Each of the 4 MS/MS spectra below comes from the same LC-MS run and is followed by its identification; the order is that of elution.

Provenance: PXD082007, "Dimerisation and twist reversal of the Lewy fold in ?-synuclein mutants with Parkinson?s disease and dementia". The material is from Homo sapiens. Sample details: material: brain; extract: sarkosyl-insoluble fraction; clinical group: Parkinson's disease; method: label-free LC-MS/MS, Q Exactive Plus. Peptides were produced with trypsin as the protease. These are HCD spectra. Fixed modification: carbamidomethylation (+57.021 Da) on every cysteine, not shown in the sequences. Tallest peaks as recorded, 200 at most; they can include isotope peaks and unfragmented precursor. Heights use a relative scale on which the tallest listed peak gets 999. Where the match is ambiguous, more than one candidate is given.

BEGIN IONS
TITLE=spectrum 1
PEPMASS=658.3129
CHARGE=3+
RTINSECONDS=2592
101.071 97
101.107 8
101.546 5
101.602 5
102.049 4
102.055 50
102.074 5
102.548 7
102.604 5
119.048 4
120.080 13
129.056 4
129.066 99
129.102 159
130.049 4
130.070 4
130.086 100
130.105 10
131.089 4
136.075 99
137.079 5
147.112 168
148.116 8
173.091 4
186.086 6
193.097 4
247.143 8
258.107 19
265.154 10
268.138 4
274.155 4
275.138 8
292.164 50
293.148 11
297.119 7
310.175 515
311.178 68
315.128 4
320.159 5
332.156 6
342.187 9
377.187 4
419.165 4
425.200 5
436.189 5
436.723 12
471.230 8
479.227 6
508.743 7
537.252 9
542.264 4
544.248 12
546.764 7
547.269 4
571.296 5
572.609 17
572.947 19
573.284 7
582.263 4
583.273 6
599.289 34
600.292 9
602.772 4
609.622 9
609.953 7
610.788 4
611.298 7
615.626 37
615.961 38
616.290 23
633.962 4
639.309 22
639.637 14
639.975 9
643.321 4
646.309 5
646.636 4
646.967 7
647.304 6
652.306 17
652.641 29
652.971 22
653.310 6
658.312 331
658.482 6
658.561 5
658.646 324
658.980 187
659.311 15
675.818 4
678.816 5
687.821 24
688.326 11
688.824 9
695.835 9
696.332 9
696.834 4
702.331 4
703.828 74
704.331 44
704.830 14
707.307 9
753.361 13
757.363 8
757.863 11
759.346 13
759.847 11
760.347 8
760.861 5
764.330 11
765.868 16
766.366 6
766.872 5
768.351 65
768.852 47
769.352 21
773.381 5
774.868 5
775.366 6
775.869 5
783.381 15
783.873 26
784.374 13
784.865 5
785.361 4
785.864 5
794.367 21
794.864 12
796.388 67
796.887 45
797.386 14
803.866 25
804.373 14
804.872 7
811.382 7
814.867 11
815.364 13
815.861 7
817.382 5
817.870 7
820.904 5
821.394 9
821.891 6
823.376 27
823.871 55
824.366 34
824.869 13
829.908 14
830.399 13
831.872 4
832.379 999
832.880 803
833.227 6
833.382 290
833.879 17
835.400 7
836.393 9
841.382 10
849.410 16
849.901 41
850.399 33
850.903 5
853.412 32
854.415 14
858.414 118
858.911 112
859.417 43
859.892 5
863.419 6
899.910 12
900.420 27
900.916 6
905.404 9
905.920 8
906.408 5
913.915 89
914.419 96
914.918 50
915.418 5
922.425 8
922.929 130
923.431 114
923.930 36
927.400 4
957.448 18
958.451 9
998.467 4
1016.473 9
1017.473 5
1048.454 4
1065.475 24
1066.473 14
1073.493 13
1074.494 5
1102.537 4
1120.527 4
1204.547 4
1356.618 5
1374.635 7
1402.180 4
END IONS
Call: GAEGQRPGFGYGGRASDYK [0.99]
Mass error: -0.9 ppm | Precursor neutral mass: 1971.917 Da | Order not fixed by the main ion series: G1-A2, G13-R14, A15-S16
Peak labels: 101.071 a2, 101.107 immonium K, 102.055 immonium E, 120.080 immonium F, 129.066 b2, 129.102 y1-18, 130.070 b2 13C, 130.086 y1-17, 131.089 y1-17 13C, 136.075 immonium Y, 137.079 immonium Y 13C, 147.112 y1, 148.116 y1 13C, 186.086 internal GQ, 258.107 b3, 292.164 y2-18, 293.148 y2-17, 297.119 b4-18, 310.175 y2, 311.178 y2 13C, 315.128 b4, 342.187 internal GQR, 377.187 b8(2+), 425.200 y3, 471.230 internal EGQR, 479.227 b10(2+), 508.743 y9(2+), 537.252 y10(2+), 571.296 a6, 572.609 y16(3+), 572.947 y16(3+) 13C, 573.284 y16(3+) 13C2, 582.263 b6-17, 583.273 y5, 599.289 b6, 600.292 b6 13C, 610.788 y11(2+), 615.626 y17(3+), 615.961 y17(3+) 13C, 616.290 y17(3+) 13C2, 652.306 precursor-18(3+), 652.641 precursor-17(3+), 652.971 precursor-17(3+) 13C, 653.310 precursor-17(3+) 13C2, 658.312 precursor(3+), 658.646 precursor(3+) 13C, 658.980 precursor(3+) 13C2, 659.311 precursor(3+) 13C3, 678.816 y13-18(2+), 687.821 y13(2+), 688.326 y13(2+) 13C, 688.824 y13(2+) 13C2, 695.835 b14(2+), 696.332 b7, 753.361 b8, 757.363 y14-17(2+), 757.863 y14-17(2+) 13C, 765.868 y14(2+), 766.366 y14(2+) 13C, 766.872 y14(2+) 13C2, 774.868 b16(2+), 775.366 b16(2+) 13C, 775.869 b16(2+) 13C2, 796.388 y7, 797.386 y7 13C, 820.904 y15-18(2+), 821.394 y15-17(2+), 821.891 y15-17(2+) 13C, 823.376 b17-18(2+), 823.871 b17-17(2+), 824.366 b17-17(2+) 13C, 824.869 b17-17(2+) 13C2, 829.908 y15(2+), 832.379 b17(2+), 832.880 b17(2+) 13C, 833.382 b17(2+) 13C2, 833.879 b17(2+) 13C3, 835.400 y8-18, 836.393 y8-17, 849.410 y16-18(2+), 849.901 y16-17(2+), 850.399 y16-17(2+) 13C, 850.903 y16-17(2+) 13C2, 853.412 y8, 854.415 y8 13C, 858.414 y16(2+), 858.911 y16(2+) 13C, 859.417 y16(2+) 13C2, 900.420 b9, 905.404 b18-17(2+), 913.915 b18(2+), 914.419 b18(2+) 13C, 914.918 b18(2+) 13C2, 915.418 b18(2+) 13C3, 922.929 y17(2+), 923.431 y17(2+) 13C, 923.930 y17(2+) 13C2, 957.448 b10, 958.451 b10 13C, 998.467 y9-18, 1016.473 y9, 1017.473 y9 13C, 1073.493 y10, 1074.494 y10 13C, 1120.527 b11, 1356.618 y13-18, 1374.635 y13

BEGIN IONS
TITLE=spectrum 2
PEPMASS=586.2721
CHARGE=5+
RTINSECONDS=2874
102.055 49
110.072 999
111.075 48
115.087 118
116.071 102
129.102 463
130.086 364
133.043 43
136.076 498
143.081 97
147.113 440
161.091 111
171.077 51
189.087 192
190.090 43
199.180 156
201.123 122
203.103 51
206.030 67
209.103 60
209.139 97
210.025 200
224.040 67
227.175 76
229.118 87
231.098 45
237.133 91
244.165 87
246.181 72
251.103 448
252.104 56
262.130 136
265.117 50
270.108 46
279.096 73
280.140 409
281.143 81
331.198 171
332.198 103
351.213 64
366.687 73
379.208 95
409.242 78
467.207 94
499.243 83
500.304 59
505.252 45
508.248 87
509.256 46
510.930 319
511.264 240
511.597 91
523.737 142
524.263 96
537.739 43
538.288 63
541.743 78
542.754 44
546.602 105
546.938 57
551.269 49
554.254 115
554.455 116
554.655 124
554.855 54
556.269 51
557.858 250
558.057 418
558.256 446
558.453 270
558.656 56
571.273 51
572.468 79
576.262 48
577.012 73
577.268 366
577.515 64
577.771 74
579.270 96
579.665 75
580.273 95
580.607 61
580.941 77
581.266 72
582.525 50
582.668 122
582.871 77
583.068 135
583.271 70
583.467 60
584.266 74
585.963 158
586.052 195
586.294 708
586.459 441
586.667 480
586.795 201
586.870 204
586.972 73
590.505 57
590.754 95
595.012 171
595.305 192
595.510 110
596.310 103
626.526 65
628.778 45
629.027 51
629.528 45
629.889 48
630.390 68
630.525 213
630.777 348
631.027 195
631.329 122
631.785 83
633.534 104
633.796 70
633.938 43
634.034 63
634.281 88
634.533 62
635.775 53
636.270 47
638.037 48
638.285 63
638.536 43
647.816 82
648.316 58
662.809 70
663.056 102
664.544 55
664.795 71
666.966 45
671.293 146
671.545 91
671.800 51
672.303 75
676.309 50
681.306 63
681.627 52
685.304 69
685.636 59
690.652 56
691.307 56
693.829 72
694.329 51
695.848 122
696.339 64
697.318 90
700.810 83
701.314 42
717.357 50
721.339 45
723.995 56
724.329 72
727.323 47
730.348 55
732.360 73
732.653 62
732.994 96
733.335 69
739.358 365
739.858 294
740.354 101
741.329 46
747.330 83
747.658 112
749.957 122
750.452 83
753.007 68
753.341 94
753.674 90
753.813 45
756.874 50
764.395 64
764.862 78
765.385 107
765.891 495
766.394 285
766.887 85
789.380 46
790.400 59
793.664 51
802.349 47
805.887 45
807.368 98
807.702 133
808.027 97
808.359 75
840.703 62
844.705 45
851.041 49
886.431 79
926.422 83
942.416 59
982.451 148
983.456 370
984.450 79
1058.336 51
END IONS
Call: AAHVEYSTAARHYAHTDCPGHADYVK [0.99]
Mass error: +1.2 ppm | Precursor neutral mass: 2926.324 Da | Order not fixed by the main ion series: T8-H12, Y13-A14, H15-D17
Peak labels: 102.055 immonium E, 110.072 immonium H, 111.075 immonium H 13C, 115.087 a2, 129.102 y1-18, 130.086 y1-17, 133.043 immonium C(cam), 136.076 immonium Y, 143.081 b2, 147.113 y1, 246.181 y2, 262.130 b3-18, 280.140 b3, 281.143 b3 13C, 351.213 a4, 366.687 y6(2+), 379.208 b4, 409.242 y3, 467.207 y12(3+), 508.248 b5, 509.256 b5 13C, 523.737 y9(2+), 524.263 y4, 557.858 y24(5+), 558.057 y24(5+) 13C, 558.256 y24(5+) 13C2, 558.453 y24(5+) 13C3, 582.668 precursor-18(5+), 582.871 precursor-17(5+), 583.068 precursor-17(5+) 13C, 583.271 precursor-17(5+) 13C2, 583.467 precursor-17(5+) 13C3, 595.305 y5, 596.310 y5 13C, 647.816 b12(2+), 648.316 b12(2+) 13C, 681.306 b18(3+), 691.307 y12-18(2+), 723.995 y19(3+), 724.329 y19(3+) 13C, 727.323 y13-17(2+), 732.360 y6, 732.653 b20(3+), 732.994 b20(3+) 13C, 733.335 b20(3+) 13C2, 753.007 y20(3+), 753.341 y20(3+) 13C, 753.674 y20(3+) 13C2, 764.862 b14(2+), 789.380 y7, 807.368 y21(3+), 807.702 y21(3+) 13C, 886.431 y8, 983.456 b10-18

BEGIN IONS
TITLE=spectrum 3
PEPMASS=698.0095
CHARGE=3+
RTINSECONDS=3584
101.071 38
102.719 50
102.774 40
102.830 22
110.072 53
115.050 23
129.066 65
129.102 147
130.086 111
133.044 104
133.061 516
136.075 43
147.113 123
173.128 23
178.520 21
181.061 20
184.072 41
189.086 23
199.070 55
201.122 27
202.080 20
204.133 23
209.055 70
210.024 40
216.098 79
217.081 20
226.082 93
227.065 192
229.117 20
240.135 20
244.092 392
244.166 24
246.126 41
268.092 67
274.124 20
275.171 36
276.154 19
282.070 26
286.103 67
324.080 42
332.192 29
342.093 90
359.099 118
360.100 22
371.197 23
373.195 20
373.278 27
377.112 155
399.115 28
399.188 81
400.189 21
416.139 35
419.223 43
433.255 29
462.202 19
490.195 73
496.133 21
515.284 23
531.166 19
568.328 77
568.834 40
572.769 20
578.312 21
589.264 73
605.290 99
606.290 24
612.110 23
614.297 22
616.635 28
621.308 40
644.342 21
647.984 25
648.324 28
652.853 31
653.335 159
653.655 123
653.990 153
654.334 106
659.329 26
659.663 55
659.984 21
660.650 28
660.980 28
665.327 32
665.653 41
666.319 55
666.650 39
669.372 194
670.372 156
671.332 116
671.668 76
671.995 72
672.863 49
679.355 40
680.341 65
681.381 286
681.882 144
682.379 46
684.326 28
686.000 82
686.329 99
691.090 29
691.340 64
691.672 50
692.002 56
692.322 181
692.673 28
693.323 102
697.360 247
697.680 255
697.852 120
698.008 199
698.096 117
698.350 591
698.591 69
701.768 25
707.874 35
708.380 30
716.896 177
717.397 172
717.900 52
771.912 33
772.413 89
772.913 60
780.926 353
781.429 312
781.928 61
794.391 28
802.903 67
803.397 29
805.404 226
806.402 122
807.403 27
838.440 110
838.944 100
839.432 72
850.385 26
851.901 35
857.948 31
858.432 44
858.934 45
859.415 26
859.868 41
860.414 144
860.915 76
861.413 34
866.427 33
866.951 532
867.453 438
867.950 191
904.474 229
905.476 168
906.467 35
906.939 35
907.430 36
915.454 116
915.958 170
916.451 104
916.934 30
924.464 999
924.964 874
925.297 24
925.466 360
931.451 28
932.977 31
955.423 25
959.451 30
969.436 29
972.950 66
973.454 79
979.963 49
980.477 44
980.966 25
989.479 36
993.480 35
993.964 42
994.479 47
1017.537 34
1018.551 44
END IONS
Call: DQDGDQAPEYRGRTELLK isolated at M+1 [0.99]
Precursor neutral mass: 2091.007 Da (M+1 peak) | Order not fixed by the main ion series: P8-E9, Y10-E15
Peak labels: 101.071 immonium Q, 129.102 y1-18, 130.086 y1-17, 136.075 immonium Y, 147.113 y1, 216.098 a2, 226.082 b2-18, 227.065 b2-17, 244.092 b2, 342.093 b3-17, 373.278 y3, 399.115 b4-17, 416.139 b4, 531.166 b5, 568.328 y9(2+), 568.834 y9(2+) 13C, 659.329 y17(3+), 659.663 y17(3+) 13C, 672.863 y11-17(2+), 681.381 y11(2+), 681.882 y11(2+) 13C, 682.379 y11(2+) 13C2, 716.896 y12(2+), 717.397 y12(2+) 13C, 717.900 y12(2+) 13C2, 772.413 y13-17(2+), 772.913 y13-17(2+) 13C, 780.926 y13(2+), 781.429 y13(2+) 13C, 781.928 y13(2+) 13C2, 838.440 y14(2+), 838.944 y14(2+) 13C, 857.948 y15-18(2+), 858.432 y15-17(2+), 858.934 y15-17(2+) 13C, 859.868 b15(2+), 866.951 y15(2+), 867.453 y15(2+) 13C, 867.950 y15(2+) 13C2, 915.454 y16-18(2+), 915.958 y16-17(2+), 916.451 y16-17(2+) 13C, 924.464 y16(2+), 924.964 y16(2+) 13C, 925.466 y16(2+) 13C2, 972.950 b17(2+), 973.454 b17(2+) 13C

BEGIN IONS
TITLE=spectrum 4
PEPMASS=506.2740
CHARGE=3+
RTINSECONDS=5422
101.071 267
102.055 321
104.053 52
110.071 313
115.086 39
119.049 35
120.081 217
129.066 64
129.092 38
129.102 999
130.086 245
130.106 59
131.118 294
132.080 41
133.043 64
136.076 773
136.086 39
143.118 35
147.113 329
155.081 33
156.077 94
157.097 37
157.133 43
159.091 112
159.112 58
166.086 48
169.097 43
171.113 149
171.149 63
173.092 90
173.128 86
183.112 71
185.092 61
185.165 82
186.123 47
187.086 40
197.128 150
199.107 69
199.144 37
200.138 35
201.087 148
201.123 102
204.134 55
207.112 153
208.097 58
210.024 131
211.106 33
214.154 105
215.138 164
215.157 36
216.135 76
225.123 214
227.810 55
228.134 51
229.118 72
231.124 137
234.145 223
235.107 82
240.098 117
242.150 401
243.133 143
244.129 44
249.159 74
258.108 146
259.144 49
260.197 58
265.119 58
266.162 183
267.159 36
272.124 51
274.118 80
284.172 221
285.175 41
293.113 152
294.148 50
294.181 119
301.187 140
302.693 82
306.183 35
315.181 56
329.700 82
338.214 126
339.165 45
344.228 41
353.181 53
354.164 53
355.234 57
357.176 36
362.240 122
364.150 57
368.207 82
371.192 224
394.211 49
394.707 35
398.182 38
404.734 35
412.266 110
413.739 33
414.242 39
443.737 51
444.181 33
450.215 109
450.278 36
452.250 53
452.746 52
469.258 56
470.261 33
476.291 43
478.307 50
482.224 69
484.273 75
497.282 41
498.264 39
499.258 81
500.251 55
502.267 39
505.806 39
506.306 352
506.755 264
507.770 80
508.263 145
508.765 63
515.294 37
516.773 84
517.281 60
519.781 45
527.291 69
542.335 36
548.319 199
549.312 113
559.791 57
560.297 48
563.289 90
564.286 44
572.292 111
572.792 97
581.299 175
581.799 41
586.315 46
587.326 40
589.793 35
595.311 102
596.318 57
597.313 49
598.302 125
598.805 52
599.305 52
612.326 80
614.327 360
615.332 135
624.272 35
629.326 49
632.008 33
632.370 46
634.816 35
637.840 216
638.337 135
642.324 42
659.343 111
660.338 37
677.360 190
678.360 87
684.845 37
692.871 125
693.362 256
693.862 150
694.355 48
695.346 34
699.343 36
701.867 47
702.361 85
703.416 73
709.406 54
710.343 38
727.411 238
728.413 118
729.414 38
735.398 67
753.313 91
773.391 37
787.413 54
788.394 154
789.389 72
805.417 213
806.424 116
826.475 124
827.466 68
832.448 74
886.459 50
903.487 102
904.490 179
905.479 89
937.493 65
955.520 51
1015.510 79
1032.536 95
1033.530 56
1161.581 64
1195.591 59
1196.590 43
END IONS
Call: IQLEQVQEWKSK isolated at M+1 [0.90]
Precursor neutral mass: 1515.800 Da (M+1 peak) | Order not fixed by the main ion series: none
Peak labels: 101.071 immonium Q, 102.055 immonium E, 129.102 y1-18, 130.086 y1-17, 130.106 y1-18 13C, 147.113 y1, 159.091 immonium W, 214.154 a2, 215.157 a2 13C, 216.135 y2-18, 225.123 b2-17, 234.145 y2, 242.150 b2, 339.165 internal EQV-18, 344.228 y3-18, 353.181 internal QLE-18, 355.234 b3, 357.176 internal EQV, 362.240 y3, 371.192 internal QLE, 394.211 y6-18(2+), 443.737 y7-18(2+), 470.261 internal LEQV, 484.273 b4, 508.263 y8-17(2+), 508.765 y8-17(2+) 13C, 516.773 y8(2+), 548.319 y4, 572.292 y9-18(2+), 572.792 y9-18(2+) 13C, 581.299 y9(2+), 581.799 y9(2+) 13C, 595.311 b5-17, 596.318 b5-17 13C, 612.326 b5, 629.326 y10-17(2+), 637.840 y10(2+), 638.337 y10(2+) 13C, 659.343 y5-18, 660.338 y5-17, 677.360 y5, 678.360 y5 13C, 692.871 y11-18(2+), 693.362 y11-17(2+), 693.862 y11-17(2+) 13C, 701.867 y11(2+), 787.413 y6-18, 788.394 y6-17, 805.417 y6, 806.424 y6 13C, 904.490 y7, 1015.510 y8-17, 1032.536 y8, 1033.530 y8 13C, 1161.581 y9